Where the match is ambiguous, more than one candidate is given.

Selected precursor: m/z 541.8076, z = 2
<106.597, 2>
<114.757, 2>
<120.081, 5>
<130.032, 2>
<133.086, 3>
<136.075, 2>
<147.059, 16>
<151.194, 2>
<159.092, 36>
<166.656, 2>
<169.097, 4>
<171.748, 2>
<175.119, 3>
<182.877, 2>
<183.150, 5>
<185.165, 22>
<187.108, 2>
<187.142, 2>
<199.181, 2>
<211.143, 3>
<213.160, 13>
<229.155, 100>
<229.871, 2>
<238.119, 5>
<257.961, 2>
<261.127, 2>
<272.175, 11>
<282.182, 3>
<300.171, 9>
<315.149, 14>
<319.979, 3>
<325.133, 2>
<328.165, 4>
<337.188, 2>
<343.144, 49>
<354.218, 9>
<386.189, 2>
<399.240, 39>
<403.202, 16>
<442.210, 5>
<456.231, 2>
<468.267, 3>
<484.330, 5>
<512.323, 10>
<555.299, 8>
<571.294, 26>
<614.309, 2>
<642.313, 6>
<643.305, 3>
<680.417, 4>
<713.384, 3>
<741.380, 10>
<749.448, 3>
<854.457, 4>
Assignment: VLWIPAC(pam)PL - 70%
Precursor neutral mass: 1081.601 Da
Fragment assignments: 229.155 is y2+, 403.202 is y3+, 571.294 is y5+, 213.160 is b2+, 399.240 is b3+, 512.323 is b4+, 680.417 is b6+, 854.457 is b7+, 211.143 is y2-H2O+, 456.231 is y4-H2O+, 185.165 is a2+, 484.330 is a4+, 169.097 is PA internal, 272.175 is LW-CO internal, 282.182 is IPA internal, 300.171 is LW internal, 343.144 is PAC(pam) internal, 159.092 is imm(W)

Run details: Sample origin: Homo sapiens. Sample details: strain: HEK-293T; material: cells; genotype: Flag empty vector; treatment: anti-Flag immunoprecipitation; time: 48 h after transfection; extract: Flag M2-agarose pull-down, SDS-PAGE. Cleavage enzyme: trypsin. The instrument was Orbitrap Fusion Lumos, and the fragmentation method was HCD.